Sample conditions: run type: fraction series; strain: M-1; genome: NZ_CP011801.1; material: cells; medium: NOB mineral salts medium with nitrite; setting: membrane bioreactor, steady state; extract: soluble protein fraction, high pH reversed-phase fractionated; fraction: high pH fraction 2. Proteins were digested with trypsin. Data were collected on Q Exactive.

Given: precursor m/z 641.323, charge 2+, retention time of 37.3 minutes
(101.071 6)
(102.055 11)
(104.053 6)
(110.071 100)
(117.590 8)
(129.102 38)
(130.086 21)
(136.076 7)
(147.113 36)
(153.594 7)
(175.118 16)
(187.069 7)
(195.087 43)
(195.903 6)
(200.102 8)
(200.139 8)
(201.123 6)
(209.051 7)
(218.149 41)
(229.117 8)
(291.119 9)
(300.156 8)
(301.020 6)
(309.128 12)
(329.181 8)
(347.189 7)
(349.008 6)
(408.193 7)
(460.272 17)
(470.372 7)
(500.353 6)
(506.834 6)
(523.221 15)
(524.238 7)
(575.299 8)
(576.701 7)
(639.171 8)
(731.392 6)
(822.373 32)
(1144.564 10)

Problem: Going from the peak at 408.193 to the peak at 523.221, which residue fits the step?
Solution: Gap: 115.028 | Match: aspartate (D) | Residue mass: 115.027

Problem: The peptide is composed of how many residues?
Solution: 12 residues in total.

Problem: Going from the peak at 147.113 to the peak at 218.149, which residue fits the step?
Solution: Spacing 71.036 -> alanine (A), residue mass 71.037.

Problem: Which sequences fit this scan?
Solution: HGNVDLADLEAK - 0.99

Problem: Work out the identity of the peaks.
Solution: {"Imm-E": 102.06, "Imm-H": 110.07, "y1-H2O": 129.10, "y1-NH3": 130.09, "y1": 147.11, "int. AD": 187.07, "b2": 195.09, "y2-H2O": 200.14, "y2-NH3": 201.12, "y2": 218.15, "int. DL": 229.12, "b3-H2O": 291.12, "b3": 309.13, "y3-H2O": 329.18, "y3": 347.19, "b4": 408.19, "y4": 460.27, "b5": 523.22, "b10-NH3 2+": 524.24, "y5": 575.30, "b8": 822.37, "y11": 1144.56}

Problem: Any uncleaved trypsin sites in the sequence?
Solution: None were missed.

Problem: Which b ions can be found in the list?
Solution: b2, b3, b4, b5 and b8.

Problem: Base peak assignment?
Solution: You are looking at Imm-H at m/z 110.071, which corresponds to the immonium ion of histidine.

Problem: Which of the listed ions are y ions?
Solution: y1, y2, y3, y4, y5 and y11.